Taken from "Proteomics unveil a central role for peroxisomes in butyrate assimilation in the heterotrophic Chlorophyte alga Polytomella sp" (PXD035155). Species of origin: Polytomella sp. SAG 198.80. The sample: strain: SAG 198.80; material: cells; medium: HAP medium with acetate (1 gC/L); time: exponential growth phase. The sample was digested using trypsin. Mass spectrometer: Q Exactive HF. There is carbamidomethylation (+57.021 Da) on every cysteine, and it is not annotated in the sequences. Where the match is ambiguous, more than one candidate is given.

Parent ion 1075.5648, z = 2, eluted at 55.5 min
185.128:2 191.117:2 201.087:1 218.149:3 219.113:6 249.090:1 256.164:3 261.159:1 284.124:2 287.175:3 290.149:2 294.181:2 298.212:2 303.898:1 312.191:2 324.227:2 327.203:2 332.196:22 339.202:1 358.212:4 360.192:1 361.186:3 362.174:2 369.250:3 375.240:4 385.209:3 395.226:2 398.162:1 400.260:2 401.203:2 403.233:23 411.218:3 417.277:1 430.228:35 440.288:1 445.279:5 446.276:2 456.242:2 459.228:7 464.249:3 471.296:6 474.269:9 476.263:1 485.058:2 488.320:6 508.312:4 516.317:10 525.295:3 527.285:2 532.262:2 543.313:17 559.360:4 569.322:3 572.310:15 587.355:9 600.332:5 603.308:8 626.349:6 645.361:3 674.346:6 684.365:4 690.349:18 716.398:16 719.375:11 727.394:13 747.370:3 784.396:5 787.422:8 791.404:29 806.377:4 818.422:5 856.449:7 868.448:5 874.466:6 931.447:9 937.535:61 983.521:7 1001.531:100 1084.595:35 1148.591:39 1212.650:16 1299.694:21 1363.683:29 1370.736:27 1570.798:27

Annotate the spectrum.
- 185.128: LA internal
- 191.117: a2
- 201.087: AE internal
- 218.149: y2
- 219.113: b2
- 249.090: TM(+15.99) internal
- 256.164: ALA internal
- 261.159: FL internal
- 284.124: PDA internal
- 294.181: PIT-H2O internal
- 298.212: LAL internal
- 312.191: PIT internal
- 332.196: b3
- 358.212: FPI internal
- 362.174: ITM(+15.99) internal
- 369.250: LALA internal
- 375.240: a4
- 385.209: ALAE internal
- 403.233: b4
- 430.228: y4
- 445.279: FLAL internal
- 459.228: PITM(+15.99) internal
- 488.320: a5
- 516.317: b5
- 543.313: y5
- 559.360: a6
- 572.310: PITM(+15.99)L internal
- 587.355: b6
- 626.349: y6-CH4SO
- 690.349: y6
- 716.398: b7
- 727.394: y7-CH4SO
- 856.449: b9-H2O
- 874.466: b9
- 937.535: y9-CH4SO
- 983.521: y9-H2O
- 1001.531: y9
- 1084.595: y10-CH4SO
- 1148.591: y10
- 1299.694: y12-CH4SO
- 1363.683: y12
- 1370.736: y13-CH4SO
- 1570.798: y15-CH4SO

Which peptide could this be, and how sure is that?
AFLALAEASQFPITM(+15.99)LPDAK (99%)